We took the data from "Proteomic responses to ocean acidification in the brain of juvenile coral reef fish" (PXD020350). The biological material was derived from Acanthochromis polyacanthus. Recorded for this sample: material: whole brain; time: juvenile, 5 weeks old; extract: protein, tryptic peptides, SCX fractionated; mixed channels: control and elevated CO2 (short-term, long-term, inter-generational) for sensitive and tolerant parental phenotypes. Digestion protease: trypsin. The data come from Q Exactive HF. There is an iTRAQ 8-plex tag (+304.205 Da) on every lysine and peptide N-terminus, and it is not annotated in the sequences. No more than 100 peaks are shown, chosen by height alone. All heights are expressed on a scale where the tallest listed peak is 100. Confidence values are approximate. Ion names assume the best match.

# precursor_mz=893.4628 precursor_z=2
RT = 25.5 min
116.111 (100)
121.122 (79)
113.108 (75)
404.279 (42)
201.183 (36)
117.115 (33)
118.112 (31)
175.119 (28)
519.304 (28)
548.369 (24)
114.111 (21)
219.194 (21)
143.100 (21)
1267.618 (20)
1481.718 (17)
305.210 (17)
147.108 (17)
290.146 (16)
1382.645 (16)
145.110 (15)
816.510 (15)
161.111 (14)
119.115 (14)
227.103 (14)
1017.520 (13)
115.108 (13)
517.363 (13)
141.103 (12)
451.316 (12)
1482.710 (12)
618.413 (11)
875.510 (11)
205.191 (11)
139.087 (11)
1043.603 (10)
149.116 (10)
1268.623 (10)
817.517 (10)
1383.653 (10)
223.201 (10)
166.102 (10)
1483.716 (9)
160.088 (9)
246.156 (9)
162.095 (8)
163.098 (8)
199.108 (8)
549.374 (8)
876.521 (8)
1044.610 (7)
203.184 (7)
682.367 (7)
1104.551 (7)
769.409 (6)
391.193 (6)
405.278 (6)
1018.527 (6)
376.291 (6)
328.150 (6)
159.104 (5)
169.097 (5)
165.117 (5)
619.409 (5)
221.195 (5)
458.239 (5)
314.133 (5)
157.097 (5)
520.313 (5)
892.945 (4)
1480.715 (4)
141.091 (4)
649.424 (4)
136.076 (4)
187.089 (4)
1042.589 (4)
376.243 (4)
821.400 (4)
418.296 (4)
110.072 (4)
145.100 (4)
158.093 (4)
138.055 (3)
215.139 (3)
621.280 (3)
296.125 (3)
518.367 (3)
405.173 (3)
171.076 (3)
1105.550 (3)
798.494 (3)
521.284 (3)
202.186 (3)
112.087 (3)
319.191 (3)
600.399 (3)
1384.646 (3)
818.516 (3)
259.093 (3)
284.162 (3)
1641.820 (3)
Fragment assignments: 175.119 y1, 391.193 y3, 621.280 y5, 821.400 y7, 1017.520 y9, 1104.551 y10, 1267.618 y11, 1382.645 y12, 404.279 b1, 519.304 b2, 682.367 b3, 769.409 b4, 158.093 y1-NH3, 376.291 a1, 284.162 SPV internal, 112.087 R-NH3 immonium, 136.076 Y immonium, 113.108 reporter ion, 114.111 reporter ion, 115.108 reporter ion, 116.111 reporter ion, 117.115 reporter ion, 118.112 reporter ion, 119.115 reporter ion, 121.122 reporter ion, 405.278 b1 13C, 1018.527 y9 13C, 1105.550 y10 13C, 1268.623 y11 13C, 1383.653 y12 13C, 1384.646 y12 13C2
Putative peptide: VDYSPVSLTESER (prob. 0.99)
Calculated monoisotopic mass: 1784.9099 Da
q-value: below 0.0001
Species: Acanthochromis polyacanthus
Observed mass: 1784.911 Da